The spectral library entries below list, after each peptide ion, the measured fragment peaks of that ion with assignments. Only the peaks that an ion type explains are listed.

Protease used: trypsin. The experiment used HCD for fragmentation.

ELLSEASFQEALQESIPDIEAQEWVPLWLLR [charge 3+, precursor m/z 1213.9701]
120.081 = 11 = Imm-F
159.092 = 7 = Imm-W
175.119 = 18 = y1
201.124 = 4 = internal-LS
213.087 = 24 = internal-PD
215.139 = 6 = a2
242.148 = 8 = internal-LQ
243.135 = 10 = b2
258.109 = 10 = internal-QE
288.202 = 5 = y2
326.172 = 15 = internal-IPD
329.146 = 5 = internal-QEA
397.225 = 4 = internal-PLW
401.287 = 9 = y3
455.216 = 15 = internal-PDIE
526.250 = 9 = internal-PDIEA
554.287 = 4 = b5-H2O
625.327 = 6 = b6-H2O
654.311 = 10 = internal-PDIEAQ
712.345 = 8 = b7-H2O
730.357 = 5 = b7
797.503 = 100 = y6
859.422 = 6 = b8-H2O
877.438 = 5 = b8
896.577 = 29 = y7
933.007 = 4 = y15++
1005.474 = 5 = b9
1082.653 = 29 = y8
1116.508 = 6 = b10-H2O
1187.581 = 7 = b11-H2O
1205.574 = 11 = b11
1211.706 = 22 = y9
1339.755 = 14 = y10
1410.807 = 16 = y11
1539.830 = 11 = y12
1540.828 = 11 = y12 M+1
1575.745 = 5 = b14
1864.999 = 40 = y15
How sure: high

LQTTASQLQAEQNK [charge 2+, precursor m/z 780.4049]
129.102 = 32 = y1-H2O
130.087 = 11 = y1-NH3
147.113 = 17 = y1
185.092 = 16 = internal-TT-H2O
203.103 = 6 = internal-TT
212.103 = 9 = internal-QT-H2O
214.155 = 10 = a2
216.099 = 7 = internal-SQ
225.123 = 30 = b2-NH3
230.114 = 9 = internal-QT
242.150 = 100 = b2
261.156 = 22 = y2
325.188 = 11 = b3-H2O
326.172 = 6 = b3-NH3
343.200 = 17 = b3
371.204 = 9 = y3-H2O
372.188 = 14 = y3-NH3
426.238 = 9 = b4-H2O
497.272 = 6 = b5-H2O
500.247 = 8 = y4-H2O
518.258 = 22 = y4
584.307 = 7 = b6-H2O
589.295 = 46 = y5
602.317 = 5 = b6
699.346 = 6 = y6-H2O
700.330 = 17 = y6-NH3
712.367 = 7 = b7-H2O
714.856 = 9 = y13-H2O++
730.372 = 6 = b7
830.437 = 40 = y7
941.475 = 11 = y8-NH3
958.497 = 19 = y8
1028.508 = 10 = y9-NH3
1045.529 = 68 = y9
1099.536 = 7 = y10-NH3
1116.564 = 41 = y10
1200.593 = 6 = y11-NH3
1217.613 = 43 = y11
1300.653 = 7 = y12-H2O
1301.646 = 11 = y12-NH3
1318.661 = 91 = y12
How sure: very high

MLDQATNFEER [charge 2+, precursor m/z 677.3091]
120.081 = 4 = Imm-F
175.119 = 15 = y1
200.105 = 2 = internal-QA
201.124 = 3 = internal-LD-CO
216.098 = 2 = internal-TN
217.137 = 100 = a2
229.118 = 4 = internal-LD
244.093 = 13 = internal-DQ
245.132 = 26 = b2
304.162 = 13 = y2
315.131 = 6 = internal-DQA
357.177 = 5 = internal-LDQ
360.159 = 12 = b3
428.213 = 3 = internal-LDQA
433.205 = 7 = y3
488.215 = 3 = b4
488.727 = 4 = y8-H2O++
559.256 = 3 = b5
563.250 = 2 = y4-NH3
580.274 = 9 = y4
694.316 = 18 = y5
795.364 = 52 = y6
848.393 = 5 = y7-H2O
849.381 = 4 = y7-NH3
866.401 = 52 = y7
976.449 = 3 = y8-H2O
977.436 = 16 = y8-NH3
994.461 = 29 = y8
1091.468 = 5 = y9-H2O
1092.466 = 10 = y9-NH3
1109.487 = 75 = y9
1205.534 = 2 = y10-NH3
1222.574 = 8 = y10
How sure: very high

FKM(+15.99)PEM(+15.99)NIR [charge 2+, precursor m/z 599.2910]
120.081 = 12 = Imm-F
175.119 = 18 = y1
259.144 = 4 = b2-NH3
276.171 = 64 = b2
359.208 = 23 = b3-CH4SO
388.193 = 6 = y6++
405.198 = 5 = b3-H2O
423.207 = 19 = b3
493.760 = 9 = y8-CH4SO++
525.758 = 9 = y8++
549.284 = 5 = y4
567.293 = 21 = parent-CH4SO++
590.290 = 4 = parent-H2O++
590.788 = 4 = parent-H2O++ M+1
678.328 = 4 = y5
711.379 = 85 = y6-CH4SO
758.356 = 3 = y6-NH3
775.378 = 100 = y6
858.415 = 57 = y7-CH4SO
922.413 = 31 = y7
How sure: very high